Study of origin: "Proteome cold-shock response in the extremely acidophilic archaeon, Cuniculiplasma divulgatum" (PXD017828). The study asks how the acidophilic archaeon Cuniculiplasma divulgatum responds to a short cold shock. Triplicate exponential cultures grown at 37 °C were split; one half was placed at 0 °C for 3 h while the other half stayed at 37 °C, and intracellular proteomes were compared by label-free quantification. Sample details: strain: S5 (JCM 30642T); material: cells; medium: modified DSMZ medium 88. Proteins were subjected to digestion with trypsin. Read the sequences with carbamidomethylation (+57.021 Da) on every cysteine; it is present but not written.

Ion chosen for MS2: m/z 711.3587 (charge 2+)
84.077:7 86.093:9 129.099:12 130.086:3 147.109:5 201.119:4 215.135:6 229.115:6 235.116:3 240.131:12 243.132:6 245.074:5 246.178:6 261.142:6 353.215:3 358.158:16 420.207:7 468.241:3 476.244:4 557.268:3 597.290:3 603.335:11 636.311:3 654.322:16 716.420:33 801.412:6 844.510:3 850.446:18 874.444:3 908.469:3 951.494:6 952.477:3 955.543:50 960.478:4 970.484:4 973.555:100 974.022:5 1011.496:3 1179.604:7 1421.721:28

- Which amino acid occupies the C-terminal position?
  Lysine, symbol K.

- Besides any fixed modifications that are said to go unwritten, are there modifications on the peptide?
  No, none to report.

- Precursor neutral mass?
  1420.703 Da, obtained as 2 × (m/z − 1.00728).

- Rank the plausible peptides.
  IEEVTPVPHDGTK
How sure: strong
Close rivals: none in contention

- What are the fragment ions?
  130.09 y1-NH3+, 215.14 a2+, 243.13 b2+, 420.21 y4+, 476.24 y9++, 557.27 y5+, 636.31 y6-H2O+, 654.32 y6+, 850.45 y8+, 951.49 y9+, 1179.60 y11+, 1421.72 prec+